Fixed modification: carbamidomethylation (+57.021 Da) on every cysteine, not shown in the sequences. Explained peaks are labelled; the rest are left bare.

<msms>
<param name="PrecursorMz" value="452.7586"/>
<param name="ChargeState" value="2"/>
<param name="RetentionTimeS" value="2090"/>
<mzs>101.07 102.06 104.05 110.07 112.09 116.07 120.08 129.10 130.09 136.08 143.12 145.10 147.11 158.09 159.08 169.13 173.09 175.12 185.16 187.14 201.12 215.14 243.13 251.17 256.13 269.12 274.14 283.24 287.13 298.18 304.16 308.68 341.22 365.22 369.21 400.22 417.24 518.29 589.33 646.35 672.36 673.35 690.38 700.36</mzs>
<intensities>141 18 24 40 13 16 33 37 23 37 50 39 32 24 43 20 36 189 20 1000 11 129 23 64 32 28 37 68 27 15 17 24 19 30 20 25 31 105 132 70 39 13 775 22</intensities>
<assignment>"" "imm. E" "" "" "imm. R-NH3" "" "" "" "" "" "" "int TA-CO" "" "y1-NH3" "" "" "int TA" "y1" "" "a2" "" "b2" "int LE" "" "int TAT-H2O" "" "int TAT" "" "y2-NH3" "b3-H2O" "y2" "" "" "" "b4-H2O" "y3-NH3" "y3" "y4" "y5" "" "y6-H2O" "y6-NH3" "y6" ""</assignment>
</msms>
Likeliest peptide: TITATLER
Est. probability: 0.99
Molecular formula: C38H69N11O14 | Monoisotopic mass: 903.5025 Da | Explained intensity: 76% | Backbone bonds with an ion: 6 of 7 | From protein: Uncharacterized protein (HMPREF9195_00219, A0AA87NRF9) | Stretches of unproven order: T1-I2

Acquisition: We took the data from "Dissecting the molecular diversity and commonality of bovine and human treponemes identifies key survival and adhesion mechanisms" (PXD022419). Recorded for this sample: material: cell pellet. The digesting enzyme was trypsin. Instrument for these spectra: Q Exactive.